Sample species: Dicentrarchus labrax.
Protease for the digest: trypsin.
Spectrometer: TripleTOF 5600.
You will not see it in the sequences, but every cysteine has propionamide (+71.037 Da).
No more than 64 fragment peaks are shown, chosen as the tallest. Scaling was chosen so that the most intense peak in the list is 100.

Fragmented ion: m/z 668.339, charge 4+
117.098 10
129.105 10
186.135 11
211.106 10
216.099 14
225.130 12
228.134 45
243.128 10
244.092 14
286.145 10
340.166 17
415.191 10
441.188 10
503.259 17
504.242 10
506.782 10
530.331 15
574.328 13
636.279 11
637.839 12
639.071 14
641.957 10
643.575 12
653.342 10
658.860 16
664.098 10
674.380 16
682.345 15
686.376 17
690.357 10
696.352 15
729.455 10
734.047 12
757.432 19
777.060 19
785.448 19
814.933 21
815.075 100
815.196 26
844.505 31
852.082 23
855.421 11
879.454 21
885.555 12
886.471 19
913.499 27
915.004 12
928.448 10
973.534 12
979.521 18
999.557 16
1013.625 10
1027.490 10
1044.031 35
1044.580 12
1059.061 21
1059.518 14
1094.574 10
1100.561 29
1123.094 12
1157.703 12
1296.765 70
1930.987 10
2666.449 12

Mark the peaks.
b(2)-NH3: 211.106
b(2): 228.134
internal-EER: 415.191
y(4): 530.331
y(22) 4+: 643.575
y(17) 3+: 653.342
y(18) 3+: 696.352
y(19) 3+: 734.047
y(20) 3+: 777.060
y(14) 2+: 814.933
y(21) 3+: 815.075
y(7): 844.505
y(15) 2+: 879.454
y(8): 973.534
y(18) 2+: 1044.031
y(9): 1044.580
y(19) 2+: 1100.561

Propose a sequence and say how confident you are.
* VQNELEEAEERADIAESQVNKLR [99%]